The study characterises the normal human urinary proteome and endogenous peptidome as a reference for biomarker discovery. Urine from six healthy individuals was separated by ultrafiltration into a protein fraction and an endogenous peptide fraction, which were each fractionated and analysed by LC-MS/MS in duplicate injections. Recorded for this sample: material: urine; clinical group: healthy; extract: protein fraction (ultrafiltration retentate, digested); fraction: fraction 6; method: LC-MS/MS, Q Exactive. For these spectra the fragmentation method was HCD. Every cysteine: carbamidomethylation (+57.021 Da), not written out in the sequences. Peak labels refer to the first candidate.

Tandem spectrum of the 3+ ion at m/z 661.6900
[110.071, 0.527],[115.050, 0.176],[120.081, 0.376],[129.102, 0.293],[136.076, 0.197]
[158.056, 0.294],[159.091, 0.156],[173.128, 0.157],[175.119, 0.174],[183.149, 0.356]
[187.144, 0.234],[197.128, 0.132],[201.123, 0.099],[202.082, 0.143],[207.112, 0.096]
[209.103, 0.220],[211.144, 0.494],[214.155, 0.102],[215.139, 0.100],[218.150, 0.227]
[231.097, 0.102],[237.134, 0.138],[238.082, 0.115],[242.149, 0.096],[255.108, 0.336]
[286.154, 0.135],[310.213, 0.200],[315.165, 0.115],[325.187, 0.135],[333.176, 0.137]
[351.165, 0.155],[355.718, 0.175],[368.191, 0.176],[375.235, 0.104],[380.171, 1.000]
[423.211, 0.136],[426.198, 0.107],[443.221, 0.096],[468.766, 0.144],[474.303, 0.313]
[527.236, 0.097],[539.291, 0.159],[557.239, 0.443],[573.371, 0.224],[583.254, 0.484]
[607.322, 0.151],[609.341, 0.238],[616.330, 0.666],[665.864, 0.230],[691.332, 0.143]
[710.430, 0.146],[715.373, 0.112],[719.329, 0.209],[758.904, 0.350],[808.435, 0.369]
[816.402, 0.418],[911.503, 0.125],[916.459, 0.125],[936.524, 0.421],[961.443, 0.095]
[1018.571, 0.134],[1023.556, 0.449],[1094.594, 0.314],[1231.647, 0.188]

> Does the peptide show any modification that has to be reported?
Yes, record carbamylation on the N-terminus.

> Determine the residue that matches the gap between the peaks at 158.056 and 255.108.
The observed gap, 97.052, agrees with the residue mass of proline (P), 97.053.

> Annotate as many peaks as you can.
| m/z | ion |
|---|---|
| 175.119 | y1 |
| 375.235 | y3 |
| 474.303 | y4 |
| 573.371 | y5 |
| 710.430 | y6 |
| 355.718 | y6^2 |
| 936.524 | y8 |
| 468.766 | y8^2 |
| 1023.556 | y9 |
| 1094.594 | y10 |
| 1231.647 | y11 |
| 616.330 | y11^2 |
| 665.864 | y12^2 |
| 758.904 | y13^2 |
| 808.435 | y14^2 |
| 609.341 | y16^3 |
| 158.056 | b1 |
| 255.108 | b2 |
| 368.191 | b3 |
| 539.291 | y10-NH3^2 |
| 607.322 | y11-H2O^2 |
| 238.082 | b2-NH3 |
| 351.165 | b3-NH3 |
| 173.128 | internal VT-CO |
| 183.149 | internal PL-CO |
| 201.123 | internal VT |
| 209.103 | internal HA |
| 211.144 | internal PL |
| 237.134 | internal VH |
| 286.154 | internal VW |
| 310.213 | internal PLV |
| 423.211 | internal WVH |
| 110.071 | Imm-H |
| 159.091 | Imm-W |

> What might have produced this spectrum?
1) [+43.0058]-NPLVWVHASPEHVVVTR, probability 99%